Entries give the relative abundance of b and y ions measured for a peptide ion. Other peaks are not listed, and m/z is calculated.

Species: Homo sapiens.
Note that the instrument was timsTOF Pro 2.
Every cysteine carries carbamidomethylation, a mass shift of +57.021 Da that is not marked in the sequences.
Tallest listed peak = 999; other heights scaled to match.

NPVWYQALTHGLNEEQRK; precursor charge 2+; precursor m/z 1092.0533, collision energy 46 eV
431.2725 : 211 <y3>
859.4097 : 192 <b7>
973.5062 : 999 <y8>
1210.6003 : 403 <b10>
1267.6218 : 692 <b11>
1686.8558 : 423 <y14>

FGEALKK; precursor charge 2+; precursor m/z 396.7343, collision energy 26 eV
275.2078 : 823 <y2>
334.1397 : 382 <b3>
388.2918 : 999 <y3>
405.1768 : 764 <b4>
459.3289 : 441 <y4>
588.3715 : 147 <y5>
645.3930 : 838 <y6>

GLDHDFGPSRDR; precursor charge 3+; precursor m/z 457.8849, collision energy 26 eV
267.1432 : 257 <y4^2>
344.1803 : 522 <y6^2>
417.7145 : 330 <y7^2>
420.1878 : 92 <b8^2>
475.2279 : 999 <y8^2>
538.2256 : 101 <b5>
543.7574 : 467 <y9^2>
599.2678 : 92 <b11^2>
601.2709 : 385 <y10^2>
687.3533 : 257 <y6>
839.3682 : 229 <b8>